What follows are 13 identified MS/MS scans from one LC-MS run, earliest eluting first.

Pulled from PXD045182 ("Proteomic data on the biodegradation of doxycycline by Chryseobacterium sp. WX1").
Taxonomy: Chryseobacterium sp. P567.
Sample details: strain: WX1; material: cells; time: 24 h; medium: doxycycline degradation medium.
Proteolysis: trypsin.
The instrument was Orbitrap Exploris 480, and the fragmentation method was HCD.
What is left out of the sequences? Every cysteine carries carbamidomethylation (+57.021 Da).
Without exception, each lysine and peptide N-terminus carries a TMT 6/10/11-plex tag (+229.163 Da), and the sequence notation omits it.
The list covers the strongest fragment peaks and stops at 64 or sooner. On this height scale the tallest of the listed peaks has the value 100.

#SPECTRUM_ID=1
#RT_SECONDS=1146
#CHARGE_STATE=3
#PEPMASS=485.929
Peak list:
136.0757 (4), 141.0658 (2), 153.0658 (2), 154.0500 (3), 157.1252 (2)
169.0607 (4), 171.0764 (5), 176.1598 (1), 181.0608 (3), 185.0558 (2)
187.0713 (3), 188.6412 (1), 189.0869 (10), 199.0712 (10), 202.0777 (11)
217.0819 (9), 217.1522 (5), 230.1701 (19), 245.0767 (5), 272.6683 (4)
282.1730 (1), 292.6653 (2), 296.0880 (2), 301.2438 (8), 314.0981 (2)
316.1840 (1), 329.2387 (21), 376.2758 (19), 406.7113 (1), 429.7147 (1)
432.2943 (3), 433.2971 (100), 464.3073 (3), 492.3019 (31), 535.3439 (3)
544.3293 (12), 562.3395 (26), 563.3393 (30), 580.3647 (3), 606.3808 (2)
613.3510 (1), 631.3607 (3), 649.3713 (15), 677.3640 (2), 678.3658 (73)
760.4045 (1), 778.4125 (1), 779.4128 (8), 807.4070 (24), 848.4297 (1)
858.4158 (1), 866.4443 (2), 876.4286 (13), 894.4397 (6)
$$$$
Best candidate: VYADESEGK (confidence 0.99)
Formula: C58[13C]8H104N12[15N]2O22; Matched intensity: 89%; Neutral mass: 1454.765 Da; Stretches of unproven order: none
Fragment annotation: {"136.0757": "immonium Y", "187.0713": "AD internal", "188.6412": "y1++", "189.0869": "ES-CO internal", "199.0712": "ES-H2O internal", "217.0819": "ES internal", "217.1522": "y2++", "230.1701": "tag ion", "245.0767": "DE internal", "272.6683": "y3-H2O++", "301.2438": "a1", "316.1840": "y4-H2O++", "329.2387": "b1", "376.2758": "y1", "433.2971": "y2", "464.3073": "a2", "492.3019": "b2", "535.3439": "a3", "544.3293": "y3-H2O", "562.3395": "y3", "563.3393": "b3", "631.3607": "y4-H2O", "649.3713": "y4", "678.3658": "b4", "760.4045": "y5-H2O", "778.4125": "y5", "779.4128": "a5", "807.4070": "b5", "866.4443": "a6", "876.4286": "b6-H2O", "894.4397": "b6"}

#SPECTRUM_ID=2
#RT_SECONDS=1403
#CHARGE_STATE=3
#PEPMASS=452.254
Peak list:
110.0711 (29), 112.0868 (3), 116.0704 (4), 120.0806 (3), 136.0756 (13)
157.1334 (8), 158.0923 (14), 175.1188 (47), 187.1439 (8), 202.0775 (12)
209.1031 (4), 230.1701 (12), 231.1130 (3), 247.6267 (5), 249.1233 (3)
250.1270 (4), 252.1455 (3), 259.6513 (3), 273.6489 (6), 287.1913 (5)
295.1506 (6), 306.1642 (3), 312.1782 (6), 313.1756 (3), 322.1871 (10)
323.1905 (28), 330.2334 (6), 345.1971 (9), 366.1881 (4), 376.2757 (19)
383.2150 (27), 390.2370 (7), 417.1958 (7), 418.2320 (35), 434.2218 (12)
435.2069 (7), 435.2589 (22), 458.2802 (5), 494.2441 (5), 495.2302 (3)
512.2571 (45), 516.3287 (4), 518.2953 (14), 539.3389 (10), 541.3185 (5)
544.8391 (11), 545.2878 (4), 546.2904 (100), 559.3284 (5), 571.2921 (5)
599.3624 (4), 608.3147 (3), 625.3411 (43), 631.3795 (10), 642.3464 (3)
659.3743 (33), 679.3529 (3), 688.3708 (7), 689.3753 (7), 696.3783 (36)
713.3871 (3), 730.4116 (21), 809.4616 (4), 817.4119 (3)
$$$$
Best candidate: GMQIAIEAHR (confidence 0.99)
Formula: C55[13C]4H100N17[15N]O16S; Matched intensity: 67%; Neutral mass: 1353.740 Da; Stretches of unproven order: none
Fragment annotation: {"110.0711": "immonium H", "112.0868": "immonium R-NH3", "158.0923": "y1-NH3", "175.1188": "y1", "209.1031": "AH internal", "230.1701": "tag ion", "247.6267": "y4-H2O++", "287.1913": "b1", "295.1506": "y2-NH3", "312.1782": "y2", "313.1756": "y5++", "366.1881": "y3-NH3", "383.2150": "y3", "390.2370": "a2", "418.2320": "b2", "494.2441": "y4-H2O", "495.2302": "y4-NH3", "512.2571": "y4", "518.2953": "a3", "546.2904": "b3", "608.3147": "y5-NH3", "625.3411": "y5", "631.3795": "a4", "642.3464": "b4-NH3", "659.3743": "b4", "679.3529": "y6-NH3", "696.3783": "y6", "713.3871": "b5-NH3", "730.4116": "b5", "809.4616": "y7"}

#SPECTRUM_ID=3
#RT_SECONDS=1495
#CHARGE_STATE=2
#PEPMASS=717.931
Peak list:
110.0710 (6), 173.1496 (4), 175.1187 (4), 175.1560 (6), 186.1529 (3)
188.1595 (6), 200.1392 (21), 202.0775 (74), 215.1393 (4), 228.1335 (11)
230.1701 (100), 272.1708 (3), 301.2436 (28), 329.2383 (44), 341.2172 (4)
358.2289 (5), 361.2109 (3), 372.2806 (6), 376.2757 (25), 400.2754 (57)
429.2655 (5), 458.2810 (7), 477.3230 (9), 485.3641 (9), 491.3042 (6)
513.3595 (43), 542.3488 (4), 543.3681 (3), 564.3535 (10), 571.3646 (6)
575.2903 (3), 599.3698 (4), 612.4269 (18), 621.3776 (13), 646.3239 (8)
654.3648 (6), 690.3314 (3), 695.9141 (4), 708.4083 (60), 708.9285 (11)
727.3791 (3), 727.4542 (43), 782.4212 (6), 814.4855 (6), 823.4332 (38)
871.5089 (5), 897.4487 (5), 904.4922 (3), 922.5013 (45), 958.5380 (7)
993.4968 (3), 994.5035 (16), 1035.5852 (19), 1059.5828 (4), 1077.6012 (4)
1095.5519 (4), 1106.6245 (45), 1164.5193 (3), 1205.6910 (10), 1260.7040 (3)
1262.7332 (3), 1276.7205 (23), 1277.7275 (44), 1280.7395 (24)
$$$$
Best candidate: VAIVDSGSTK (confidence 0.99)
Formula: C57[13C]8H113N13[15N]2O20; Matched intensity: 64%; Neutral mass: 1433.847 Da; Stretches of unproven order: none
Fragment annotation: {"230.1701": "tag ion", "301.2436": "a1", "329.2383": "b1", "372.2806": "a2", "376.2757": "y1", "400.2754": "b2", "477.3230": "y2", "485.3641": "a3", "513.3595": "b3", "564.3535": "y3", "612.4269": "b4", "621.3776": "y4", "708.4083": "y5", "708.9285": "precursor-H2O++", "727.4542": "b5", "814.4855": "b6", "823.4332": "y6", "871.5089": "b7", "904.4922": "y7-H2O", "922.5013": "y7", "958.5380": "b8", "1035.5852": "y8", "1059.5828": "b9", "1106.6245": "y9"}

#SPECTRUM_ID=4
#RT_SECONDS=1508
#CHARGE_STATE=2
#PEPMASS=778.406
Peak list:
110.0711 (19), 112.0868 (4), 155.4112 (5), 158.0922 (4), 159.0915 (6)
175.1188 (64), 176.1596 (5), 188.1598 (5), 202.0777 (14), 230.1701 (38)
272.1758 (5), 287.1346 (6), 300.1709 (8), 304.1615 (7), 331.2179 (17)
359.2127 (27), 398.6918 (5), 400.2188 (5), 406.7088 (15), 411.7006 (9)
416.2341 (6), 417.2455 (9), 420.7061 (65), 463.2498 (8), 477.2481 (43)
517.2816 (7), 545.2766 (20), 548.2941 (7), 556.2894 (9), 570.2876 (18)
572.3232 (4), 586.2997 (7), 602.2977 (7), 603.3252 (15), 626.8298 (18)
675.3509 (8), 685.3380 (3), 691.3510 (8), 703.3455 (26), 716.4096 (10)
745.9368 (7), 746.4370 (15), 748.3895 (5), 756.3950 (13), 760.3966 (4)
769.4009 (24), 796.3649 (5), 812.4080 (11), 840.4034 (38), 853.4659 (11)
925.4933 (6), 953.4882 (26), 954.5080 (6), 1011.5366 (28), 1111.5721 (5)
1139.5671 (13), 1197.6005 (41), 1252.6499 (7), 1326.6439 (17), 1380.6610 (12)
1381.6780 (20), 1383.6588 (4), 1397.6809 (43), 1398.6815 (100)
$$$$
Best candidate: EGEGTHLWLER (confidence 0.99)
Formula: C66[13C]4H107N18[15N]O21; Matched intensity: 69%; Neutral mass: 1554.797 Da; Stretches of unproven order: none
Fragment annotation: {"110.0711": "immonium H", "112.0868": "immonium R-NH3", "158.0922": "y1-NH3", "159.0915": "immonium W", "175.1188": "y1", "230.1701": "tag ion", "272.1758": "LW-CO internal", "287.1346": "y2-NH3", "300.1709": "LW internal", "304.1615": "y2", "331.2179": "a1", "359.2127": "b1", "400.2188": "y3-NH3", "411.7006": "b6-H2O++", "416.2341": "b2", "417.2455": "y3", "420.7061": "b6++", "477.2481": "b7++", "517.2816": "a3", "545.2766": "b3", "570.2876": "b8++", "586.2997": "y4-NH3", "602.2977": "b4", "603.3252": "y4", "626.8298": "b9++", "675.3509": "a5", "685.3380": "b5-H2O", "691.3510": "b10++", "703.3455": "b5", "716.4096": "y5", "769.4009": "precursor-H2O++", "812.4080": "a6", "840.4034": "b6", "853.4659": "y6", "925.4933": "a7", "953.4882": "b7", "954.5080": "y7", "1011.5366": "y8", "1111.5721": "a8", "1139.5671": "b8", "1197.6005": "y10", "1252.6499": "b9"}

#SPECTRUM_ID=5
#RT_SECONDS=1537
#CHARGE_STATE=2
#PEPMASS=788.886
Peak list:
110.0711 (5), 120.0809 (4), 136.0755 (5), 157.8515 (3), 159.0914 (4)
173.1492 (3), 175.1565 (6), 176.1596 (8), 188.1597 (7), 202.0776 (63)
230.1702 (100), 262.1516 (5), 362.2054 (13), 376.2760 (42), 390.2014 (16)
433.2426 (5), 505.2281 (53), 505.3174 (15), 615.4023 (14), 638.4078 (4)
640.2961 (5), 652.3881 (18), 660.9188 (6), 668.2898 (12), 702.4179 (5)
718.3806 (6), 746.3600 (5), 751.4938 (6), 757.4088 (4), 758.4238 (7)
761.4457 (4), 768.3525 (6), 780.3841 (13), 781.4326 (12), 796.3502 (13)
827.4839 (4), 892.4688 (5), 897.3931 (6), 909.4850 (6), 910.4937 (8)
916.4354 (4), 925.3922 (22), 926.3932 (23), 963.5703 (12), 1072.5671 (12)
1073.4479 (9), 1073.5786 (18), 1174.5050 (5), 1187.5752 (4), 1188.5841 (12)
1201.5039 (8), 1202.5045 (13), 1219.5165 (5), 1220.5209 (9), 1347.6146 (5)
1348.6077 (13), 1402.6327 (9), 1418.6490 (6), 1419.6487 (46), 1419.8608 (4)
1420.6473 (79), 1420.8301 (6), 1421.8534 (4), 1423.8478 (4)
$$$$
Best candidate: CDYQEFEK (confidence 0.99)
Formula: C64[13C]8H107N13[15N]2O22S; Matched intensity: 47%; Neutral mass: 1575.757 Da; Stretches of unproven order: none
Fragment annotation: {"120.0809": "immonium F", "136.0755": "immonium Y", "230.1702": "tag ion", "362.2054": "a1", "376.2760": "y1", "390.2014": "b1", "505.2281": "b2", "505.3174": "y2", "640.2961": "a3", "652.3881": "y3", "668.2898": "b3", "768.3525": "a4", "780.3841": "precursor-NH3++", "781.4326": "y4", "796.3502": "b4", "892.4688": "y5-NH3", "897.3931": "a5", "909.4850": "y5", "925.3922": "b5", "926.3932": "b5 M+1", "1187.5752": "y7", "1201.5039": "b7"}

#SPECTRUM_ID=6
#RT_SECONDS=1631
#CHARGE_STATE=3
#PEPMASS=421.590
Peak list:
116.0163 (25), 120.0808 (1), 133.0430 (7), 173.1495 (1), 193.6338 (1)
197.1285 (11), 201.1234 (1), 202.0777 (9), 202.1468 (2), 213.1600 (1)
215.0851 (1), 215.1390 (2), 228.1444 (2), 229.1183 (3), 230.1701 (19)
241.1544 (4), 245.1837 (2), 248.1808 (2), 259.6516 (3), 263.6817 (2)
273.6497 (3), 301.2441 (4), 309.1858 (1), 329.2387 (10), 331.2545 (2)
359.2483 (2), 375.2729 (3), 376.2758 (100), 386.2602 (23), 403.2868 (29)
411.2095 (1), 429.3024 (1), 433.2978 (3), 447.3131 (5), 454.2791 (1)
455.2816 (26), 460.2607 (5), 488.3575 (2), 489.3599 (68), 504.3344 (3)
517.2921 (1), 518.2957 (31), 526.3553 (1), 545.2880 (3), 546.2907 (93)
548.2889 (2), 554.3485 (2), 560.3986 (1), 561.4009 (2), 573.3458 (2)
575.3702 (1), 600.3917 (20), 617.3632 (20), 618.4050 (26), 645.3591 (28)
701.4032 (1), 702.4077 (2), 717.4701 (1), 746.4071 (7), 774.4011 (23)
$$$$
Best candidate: VGCVEIK (confidence 0.98)
Formula: C50[13C]8H101N11[15N]2O15S; Matched intensity: 74%; Neutral mass: 1261.748 Da; Stretches of unproven order: none
Fragment annotation: {"133.0430": "immonium C(cam)", "201.1234": "VE-CO internal", "229.1183": "VE internal", "230.1701": "tag ion", "245.1837": "y2++", "301.2441": "a1", "329.2387": "b1", "359.2483": "y1-NH3", "376.2758": "y1", "386.2602": "b2", "489.3599": "y2", "518.2957": "a3", "546.2907": "b3", "600.3917": "y3-H2O", "617.3632": "a4", "618.4050": "y3", "645.3591": "b4", "717.4701": "y4", "746.4071": "a5", "774.4011": "b5"}

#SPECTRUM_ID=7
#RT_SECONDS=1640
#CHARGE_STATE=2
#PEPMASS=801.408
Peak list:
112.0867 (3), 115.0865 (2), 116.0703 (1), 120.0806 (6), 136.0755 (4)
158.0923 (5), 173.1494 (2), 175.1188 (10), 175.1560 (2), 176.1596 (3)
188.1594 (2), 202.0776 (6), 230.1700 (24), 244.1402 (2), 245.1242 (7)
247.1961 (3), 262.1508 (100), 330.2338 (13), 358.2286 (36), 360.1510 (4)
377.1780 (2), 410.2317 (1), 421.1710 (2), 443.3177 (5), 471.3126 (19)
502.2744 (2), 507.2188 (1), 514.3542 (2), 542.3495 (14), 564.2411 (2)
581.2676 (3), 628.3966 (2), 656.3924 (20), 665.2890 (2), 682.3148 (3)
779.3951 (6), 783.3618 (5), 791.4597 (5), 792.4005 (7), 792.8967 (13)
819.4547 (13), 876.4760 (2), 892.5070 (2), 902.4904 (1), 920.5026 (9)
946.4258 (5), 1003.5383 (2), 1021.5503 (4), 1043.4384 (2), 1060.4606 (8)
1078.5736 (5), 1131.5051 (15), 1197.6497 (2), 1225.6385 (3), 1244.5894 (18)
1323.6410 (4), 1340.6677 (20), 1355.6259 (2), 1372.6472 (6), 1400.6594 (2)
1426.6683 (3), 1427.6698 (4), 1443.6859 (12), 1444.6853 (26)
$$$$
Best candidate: QLANYTTGFDSR (confidence 0.99)
Formula: C67[13C]4H109N18[15N]O23; Matched intensity: 83%; Neutral mass: 1600.801 Da; Stretches of unproven order: none
Fragment annotation: {"112.0867": "immonium R-NH3", "120.0806": "immonium F", "136.0755": "immonium Y", "158.0923": "y1-NH3", "175.1188": "y1", "230.1700": "tag ion", "244.1402": "y2-H2O", "245.1242": "y2-NH3", "262.1508": "y2", "330.2338": "a1", "358.2286": "b1", "360.1510": "y3-NH3", "377.1780": "y3", "421.1710": "TGFD internal", "443.3177": "a2", "471.3126": "b2", "507.2188": "y4-NH3", "514.3542": "a3", "542.3495": "b3", "564.2411": "y5-NH3", "581.2676": "y5", "628.3966": "a4", "656.3924": "b4", "665.2890": "y6-NH3", "682.3148": "y6", "783.3618": "y7", "791.4597": "a5", "792.4005": "precursor-H2O++", "792.8967": "precursor-NH3++", "819.4547": "b5", "892.5070": "a6", "902.4904": "b6-H2O", "920.5026": "b6", "946.4258": "y8", "1003.5383": "b7-H2O", "1021.5503": "b7", "1043.4384": "y9-NH3", "1060.4606": "y9", "1078.5736": "b8", "1131.5051": "y10", "1197.6497": "a9", "1225.6385": "b9", "1244.5894": "y11", "1323.6410": "b10-NH3", "1340.6677": "b10"}

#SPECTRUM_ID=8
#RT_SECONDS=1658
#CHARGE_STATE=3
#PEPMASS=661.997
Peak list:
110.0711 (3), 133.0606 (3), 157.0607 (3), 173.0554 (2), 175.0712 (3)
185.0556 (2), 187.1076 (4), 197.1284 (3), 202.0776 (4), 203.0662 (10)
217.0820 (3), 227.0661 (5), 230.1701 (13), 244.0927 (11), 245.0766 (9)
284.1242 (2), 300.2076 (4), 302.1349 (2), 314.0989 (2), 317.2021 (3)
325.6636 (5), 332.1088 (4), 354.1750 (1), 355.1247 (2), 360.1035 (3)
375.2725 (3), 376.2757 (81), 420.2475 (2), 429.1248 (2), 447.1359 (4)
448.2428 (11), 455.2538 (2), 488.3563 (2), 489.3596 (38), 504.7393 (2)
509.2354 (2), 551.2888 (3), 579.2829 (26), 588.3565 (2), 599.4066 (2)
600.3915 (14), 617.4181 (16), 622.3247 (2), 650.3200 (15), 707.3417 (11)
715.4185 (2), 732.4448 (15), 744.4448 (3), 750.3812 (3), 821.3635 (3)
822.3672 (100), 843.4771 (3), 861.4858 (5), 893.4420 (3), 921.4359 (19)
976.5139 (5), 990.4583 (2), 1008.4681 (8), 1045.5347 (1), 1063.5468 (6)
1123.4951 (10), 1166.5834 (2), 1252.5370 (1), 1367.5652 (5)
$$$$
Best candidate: SMMAGDVSDEDQIK (confidence 0.99)
Formula: C76[13C]8H140N18[15N]2O30S2; Matched intensity: 90%; Neutral mass: 1982.969 Da; Stretches of unproven order: none
Fragment annotation: {"173.0554": "GD internal", "175.0712": "SD-CO internal", "185.0556": "SD-H2O internal", "187.1076": "VS internal", "203.0662": "SD internal", "217.0820": "DE-CO internal", "227.0661": "DE-H2O internal", "230.1701": "tag ion", "244.0927": "DQ internal", "245.0766": "DE internal", "284.1242": "DVS-H2O internal", "302.1349": "DVS internal", "314.0989": "SDE-H2O internal", "317.2021": "b1", "332.1088": "SDE internal", "360.1035": "DED internal", "376.2757": "y1", "420.2475": "a2", "447.1359": "SDED internal", "448.2428": "b2", "489.3596": "y2", "551.2888": "a3", "579.2829": "b3", "599.4066": "y3-H2O", "600.3915": "y3-NH3", "617.4181": "y3", "622.3247": "a4", "650.3200": "b4", "707.3417": "b5", "715.4185": "y4-NH3", "732.4448": "y4", "822.3672": "b6", "843.4771": "y5-H2O", "861.4858": "y5", "893.4420": "a7", "921.4359": "b7", "976.5139": "y6", "990.4583": "b8-H2O", "1008.4681": "b8", "1045.5347": "y7-H2O", "1063.5468": "y7", "1123.4951": "b9", "1252.5370": "b10", "1367.5652": "b11"}

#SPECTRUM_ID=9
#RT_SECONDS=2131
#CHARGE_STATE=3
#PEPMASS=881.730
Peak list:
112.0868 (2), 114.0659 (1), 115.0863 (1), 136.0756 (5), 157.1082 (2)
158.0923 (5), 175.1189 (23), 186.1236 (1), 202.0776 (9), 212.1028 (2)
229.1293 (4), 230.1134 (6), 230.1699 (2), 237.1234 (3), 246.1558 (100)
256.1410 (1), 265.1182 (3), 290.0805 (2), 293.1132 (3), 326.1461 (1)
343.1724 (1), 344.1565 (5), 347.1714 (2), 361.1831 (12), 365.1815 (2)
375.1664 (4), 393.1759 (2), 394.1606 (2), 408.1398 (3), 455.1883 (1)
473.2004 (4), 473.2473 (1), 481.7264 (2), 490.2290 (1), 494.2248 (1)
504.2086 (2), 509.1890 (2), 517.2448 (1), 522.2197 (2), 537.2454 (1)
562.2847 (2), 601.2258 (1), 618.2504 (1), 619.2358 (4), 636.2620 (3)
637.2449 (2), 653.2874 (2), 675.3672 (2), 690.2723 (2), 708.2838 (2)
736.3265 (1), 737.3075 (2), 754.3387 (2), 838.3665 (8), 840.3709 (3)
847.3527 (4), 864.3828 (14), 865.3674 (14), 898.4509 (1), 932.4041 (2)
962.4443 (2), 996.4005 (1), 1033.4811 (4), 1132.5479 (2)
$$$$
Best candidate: M(+15.99)ANLGDDAVLCELTNEDGSM(+15.99)AR (confidence 0.90)
Formula: C102[13C]4H176N29[15N]O42S3; Matched intensity: 51%; Protein: 3,4-dihydroxy-2-butanone 4-phosphate synthase (ribB, A0A1Z3W4Q5); Neutral mass: 2642.168 Da; Stretches of unproven order: M1-N3, G5-D7, L10-L13, T14-D17, G18-M20
Fragment annotation: {"112.0868": "immonium R-NH3", "157.1082": "y1-H2O", "158.0923": "y1-NH3", "175.1189": "y1", "229.1293": "y2-NH3", "230.1699": "tag ion", "246.1558": "y2", "290.0805": "CE internal", "473.2473": "y5-CH4SO", "504.2086": "CELT internal", "537.2454": "y5", "562.2847": "b3", "675.3672": "b4", "898.4509": "b7-CH4SO", "932.4041": "y9-CH4SO", "962.4443": "b7", "996.4005": "y9", "1033.4811": "b8", "1132.5479": "b9"}

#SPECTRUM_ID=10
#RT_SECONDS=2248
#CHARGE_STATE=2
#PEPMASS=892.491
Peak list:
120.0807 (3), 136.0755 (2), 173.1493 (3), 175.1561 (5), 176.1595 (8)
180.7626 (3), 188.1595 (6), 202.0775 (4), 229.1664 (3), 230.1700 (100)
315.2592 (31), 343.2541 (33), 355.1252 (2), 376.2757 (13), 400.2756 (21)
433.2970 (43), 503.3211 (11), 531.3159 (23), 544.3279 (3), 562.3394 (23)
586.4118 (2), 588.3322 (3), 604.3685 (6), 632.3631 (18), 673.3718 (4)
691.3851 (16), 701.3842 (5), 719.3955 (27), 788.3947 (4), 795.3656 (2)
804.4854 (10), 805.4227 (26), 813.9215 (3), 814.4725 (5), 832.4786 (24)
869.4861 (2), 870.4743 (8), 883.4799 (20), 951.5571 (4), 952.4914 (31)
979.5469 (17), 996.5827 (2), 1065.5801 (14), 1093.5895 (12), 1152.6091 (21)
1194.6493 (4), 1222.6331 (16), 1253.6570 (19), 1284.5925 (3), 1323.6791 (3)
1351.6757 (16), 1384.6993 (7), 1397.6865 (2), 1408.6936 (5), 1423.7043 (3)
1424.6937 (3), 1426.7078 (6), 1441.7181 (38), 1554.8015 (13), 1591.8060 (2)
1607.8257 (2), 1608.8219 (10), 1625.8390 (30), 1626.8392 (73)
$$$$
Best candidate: IGMTSLFNEEGK (confidence 0.90)
Formula: C73[13C]8H132N16[15N]2O24S; Matched intensity: 77%; Protein: Large ribosomal subunit protein uL3 (rplC, A0A1Z3W7B3); Neutral mass: 1782.967 Da; Stretches of unproven order: none
Fragment annotation: {"120.0807": "immonium F", "230.1700": "tag ion", "315.2592": "a1", "343.2541": "b1", "376.2757": "y1", "400.2756": "b2", "433.2970": "y2", "503.3211": "a3", "531.3159": "b3", "544.3279": "y3-H2O", "562.3394": "y3", "604.3685": "a4", "632.3631": "b4", "673.3718": "y4-H2O", "691.3851": "y4", "701.3842": "b5-H2O", "719.3955": "b5", "788.3947": "y5-NH3", "804.4854": "a6", "805.4227": "y5", "814.4725": "b6-H2O", "832.4786": "b6", "883.4799": "precursor-H2O++", "951.5571": "a7", "952.4914": "y6", "979.5469": "b7", "1065.5801": "y7", "1093.5895": "b8", "1152.6091": "y8", "1222.6331": "b9", "1253.6570": "y9", "1323.6791": "a10", "1351.6757": "b10", "1384.6993": "y10", "1408.6936": "b11", "1423.7043": "y11-H2O", "1424.6937": "y11-NH3", "1441.7181": "y11"}

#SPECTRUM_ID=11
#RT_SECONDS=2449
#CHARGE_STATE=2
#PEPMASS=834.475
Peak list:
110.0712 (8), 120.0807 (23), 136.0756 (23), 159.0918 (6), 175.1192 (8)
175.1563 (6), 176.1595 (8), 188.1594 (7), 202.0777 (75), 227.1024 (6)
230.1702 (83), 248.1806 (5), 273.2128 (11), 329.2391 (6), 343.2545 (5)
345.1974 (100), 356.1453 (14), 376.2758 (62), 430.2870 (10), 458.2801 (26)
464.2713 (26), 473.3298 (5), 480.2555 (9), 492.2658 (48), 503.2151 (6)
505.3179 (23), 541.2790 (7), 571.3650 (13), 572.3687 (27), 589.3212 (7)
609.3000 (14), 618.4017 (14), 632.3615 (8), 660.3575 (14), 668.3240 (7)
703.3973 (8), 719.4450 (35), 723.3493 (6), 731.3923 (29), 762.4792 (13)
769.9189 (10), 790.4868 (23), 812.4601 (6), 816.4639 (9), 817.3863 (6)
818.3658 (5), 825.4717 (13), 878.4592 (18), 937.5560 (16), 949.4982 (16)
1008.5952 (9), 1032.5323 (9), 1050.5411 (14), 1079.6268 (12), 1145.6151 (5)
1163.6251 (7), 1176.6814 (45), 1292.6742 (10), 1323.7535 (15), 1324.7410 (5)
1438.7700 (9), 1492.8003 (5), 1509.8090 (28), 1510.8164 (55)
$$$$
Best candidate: DFPAAFATIEK (confidence 0.99)
Formula: C73[13C]8H124N14[15N]2O21; Matched intensity: 60%; Protein: RNA ligase (ATP) (EG352_19350, A0AAD1DWQ0); Neutral mass: 1666.935 Da; Stretches of unproven order: none
Fragment annotation: {"120.0807": "immonium F", "230.1702": "tag ion", "345.1974": "b1", "376.2758": "y1", "464.2713": "a2", "492.2658": "b2", "505.3179": "y2", "589.3212": "b3", "618.4017": "y3", "632.3615": "a4", "660.3575": "b4", "703.3973": "a5", "719.4450": "y4", "731.3923": "b5", "790.4868": "y5", "825.4717": "precursor-H2O++", "878.4592": "b6", "937.5560": "y6", "949.4982": "b7", "1008.5952": "y7", "1032.5323": "b8-H2O", "1050.5411": "b8", "1079.6268": "y8", "1145.6151": "b9-H2O", "1163.6251": "b9", "1176.6814": "y9", "1292.6742": "b10", "1323.7535": "y10"}

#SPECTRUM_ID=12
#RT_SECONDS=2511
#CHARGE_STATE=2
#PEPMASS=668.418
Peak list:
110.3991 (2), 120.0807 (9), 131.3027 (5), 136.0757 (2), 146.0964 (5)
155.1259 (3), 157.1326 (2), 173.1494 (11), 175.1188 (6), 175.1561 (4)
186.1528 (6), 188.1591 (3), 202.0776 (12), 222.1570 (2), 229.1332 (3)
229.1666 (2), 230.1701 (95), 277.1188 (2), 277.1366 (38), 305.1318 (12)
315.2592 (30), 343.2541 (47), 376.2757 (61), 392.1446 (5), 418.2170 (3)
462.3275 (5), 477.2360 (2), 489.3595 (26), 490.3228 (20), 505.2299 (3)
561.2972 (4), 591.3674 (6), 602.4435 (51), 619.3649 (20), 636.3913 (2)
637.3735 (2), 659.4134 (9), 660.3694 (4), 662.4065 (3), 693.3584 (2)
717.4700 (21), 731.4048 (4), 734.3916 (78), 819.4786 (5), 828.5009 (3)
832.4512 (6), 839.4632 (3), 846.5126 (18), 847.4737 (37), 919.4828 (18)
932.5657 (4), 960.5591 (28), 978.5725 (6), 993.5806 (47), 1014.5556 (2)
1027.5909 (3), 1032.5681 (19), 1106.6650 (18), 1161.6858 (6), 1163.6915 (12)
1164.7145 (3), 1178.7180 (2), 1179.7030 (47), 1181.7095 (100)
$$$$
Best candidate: LFEDLIK (confidence 0.95)
Formula: C58[13C]8H108N10[15N]2O16; Matched intensity: 62%; Neutral mass: 1334.821 Da; Stretches of unproven order: none
Fragment annotation: {"120.0807": "immonium F", "230.1701": "tag ion", "277.1188": "FE internal", "315.2592": "a1", "343.2541": "b1", "376.2757": "y1", "392.1446": "FED internal", "462.3275": "a2", "489.3595": "y2", "490.3228": "b2", "505.2299": "FEDL internal", "591.3674": "a3", "602.4435": "y3", "619.3649": "b3", "659.4134": "precursor-H2O++", "717.4700": "y4", "734.3916": "b4", "819.4786": "a5", "828.5009": "y5-H2O", "846.5126": "y5", "847.4737": "b5", "932.5657": "a6", "960.5591": "b6", "993.5806": "y6"}

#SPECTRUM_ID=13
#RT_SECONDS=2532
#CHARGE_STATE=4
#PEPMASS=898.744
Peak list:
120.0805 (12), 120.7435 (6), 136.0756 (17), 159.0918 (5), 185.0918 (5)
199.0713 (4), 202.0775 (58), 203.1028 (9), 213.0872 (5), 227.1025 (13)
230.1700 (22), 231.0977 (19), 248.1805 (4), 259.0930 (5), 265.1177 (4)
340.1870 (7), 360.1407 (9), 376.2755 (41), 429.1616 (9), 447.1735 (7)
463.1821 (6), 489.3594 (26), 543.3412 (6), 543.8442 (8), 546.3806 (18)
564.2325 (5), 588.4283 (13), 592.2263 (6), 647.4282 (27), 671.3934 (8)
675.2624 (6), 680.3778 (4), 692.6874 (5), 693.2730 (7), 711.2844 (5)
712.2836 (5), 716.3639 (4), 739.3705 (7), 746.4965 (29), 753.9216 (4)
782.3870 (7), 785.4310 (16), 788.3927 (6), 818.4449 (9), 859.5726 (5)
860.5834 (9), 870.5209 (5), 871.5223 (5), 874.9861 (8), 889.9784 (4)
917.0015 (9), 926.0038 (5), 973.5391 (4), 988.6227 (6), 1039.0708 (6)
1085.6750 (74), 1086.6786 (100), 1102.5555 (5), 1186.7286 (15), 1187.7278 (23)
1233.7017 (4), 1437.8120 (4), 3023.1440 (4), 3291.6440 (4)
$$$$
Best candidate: LTDKQEWFEITLNPTDENSGNLVIK (confidence 0.90)
Formula: C153[13C]12H262N35[15N]3O50; Matched intensity: 20%; Protein: DUF2911 domain-containing protein (EU348_07165, A0A411DKR6); Neutral mass: 3590.947 Da; Stretches of unproven order: L1-F8, T11-N13, P14-L22
Fragment annotation: {"120.0805": "immonium F", "159.0918": "immonium W", "230.1700": "tag ion", "376.2755": "y1", "489.3594": "y2", "588.4283": "y3", "753.9216": "b8++", "818.4449": "b9++", "874.9861": "b10++", "917.0015": "b11-NH3++", "973.5391": "b12-NH3++", "1039.0708": "b13++"}